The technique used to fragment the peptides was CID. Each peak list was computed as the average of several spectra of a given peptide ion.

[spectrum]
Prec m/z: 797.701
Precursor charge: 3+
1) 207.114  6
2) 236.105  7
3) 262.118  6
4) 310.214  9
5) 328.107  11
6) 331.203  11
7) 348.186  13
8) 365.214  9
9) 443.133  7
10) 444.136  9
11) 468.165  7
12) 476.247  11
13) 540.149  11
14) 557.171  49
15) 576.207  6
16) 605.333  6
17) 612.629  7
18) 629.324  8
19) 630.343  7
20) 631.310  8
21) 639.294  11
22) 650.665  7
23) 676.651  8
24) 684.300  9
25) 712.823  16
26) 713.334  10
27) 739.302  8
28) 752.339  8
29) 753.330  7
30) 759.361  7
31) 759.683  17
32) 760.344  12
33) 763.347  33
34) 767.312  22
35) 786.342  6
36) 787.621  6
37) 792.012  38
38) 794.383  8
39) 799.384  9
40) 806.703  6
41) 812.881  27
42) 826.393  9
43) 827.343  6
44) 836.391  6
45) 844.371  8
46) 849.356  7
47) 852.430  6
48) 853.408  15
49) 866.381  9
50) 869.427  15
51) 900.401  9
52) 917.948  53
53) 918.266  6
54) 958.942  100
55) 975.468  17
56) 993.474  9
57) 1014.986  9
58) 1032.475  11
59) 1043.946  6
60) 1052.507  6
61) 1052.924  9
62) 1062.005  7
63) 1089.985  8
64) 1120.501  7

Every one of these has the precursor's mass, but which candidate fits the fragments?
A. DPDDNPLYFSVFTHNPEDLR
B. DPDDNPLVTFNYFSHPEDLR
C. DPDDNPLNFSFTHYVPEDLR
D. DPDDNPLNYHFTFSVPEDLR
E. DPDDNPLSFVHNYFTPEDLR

B: DPDDNPLVTFNYFSHPEDLR. b and y ions with a match: 10 for A, 15 for B, 10 for C, 10 for D and 10 for E.

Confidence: very high, 99%
Annotated peaks: internal FN = 262.118 | internal PLV = 310.214 | b(3) = 328.107 | internal VTF = 348.186 | b(4) = 443.133 | b(5)-NH3 = 540.149 | b(5) = 557.171 | y(5) = 629.324 | y(10)^2 = 639.294 | y(11)^2 = 712.823 | y(11)^2+i = 713.334 | y(12)^2 = 763.347 | b(7) = 767.312 | precursor-NH3^3 = 792.012 | y(13)^2 = 812.881 | y(7)-NH3 = 836.391 | b(8)-NH3 = 849.356 | y(7) = 853.408 | b(8) = 866.381 | y(14)^2 = 869.427 | y(15)^2 = 917.948 | y(17)^2 = 1032.475 | b(18)-NH3^2 = 1043.946 | y(18)^2 = 1089.985